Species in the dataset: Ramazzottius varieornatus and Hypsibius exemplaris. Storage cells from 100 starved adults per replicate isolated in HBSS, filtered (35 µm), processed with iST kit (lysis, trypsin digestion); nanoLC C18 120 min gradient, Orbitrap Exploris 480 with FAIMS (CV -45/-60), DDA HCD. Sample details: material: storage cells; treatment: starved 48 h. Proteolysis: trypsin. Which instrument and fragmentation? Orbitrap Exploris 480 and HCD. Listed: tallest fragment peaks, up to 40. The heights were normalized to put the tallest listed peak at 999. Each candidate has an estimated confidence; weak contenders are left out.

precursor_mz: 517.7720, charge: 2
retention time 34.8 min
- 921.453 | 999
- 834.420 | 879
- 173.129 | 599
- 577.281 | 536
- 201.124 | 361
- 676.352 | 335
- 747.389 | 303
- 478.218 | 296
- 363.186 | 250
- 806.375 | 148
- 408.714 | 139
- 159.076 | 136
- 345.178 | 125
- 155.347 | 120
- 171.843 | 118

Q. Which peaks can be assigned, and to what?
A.
159.076: internal SA
173.129: a2
201.124: b2
345.178: y3-18
363.186: y3
408.714: y8-18^2
478.218: y4
577.281: y5
676.352: y6
747.389: y7
834.420: y8
921.453: y9

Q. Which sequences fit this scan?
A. ISSAVVDTDK (almost certain)

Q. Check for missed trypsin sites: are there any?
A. No site was missed.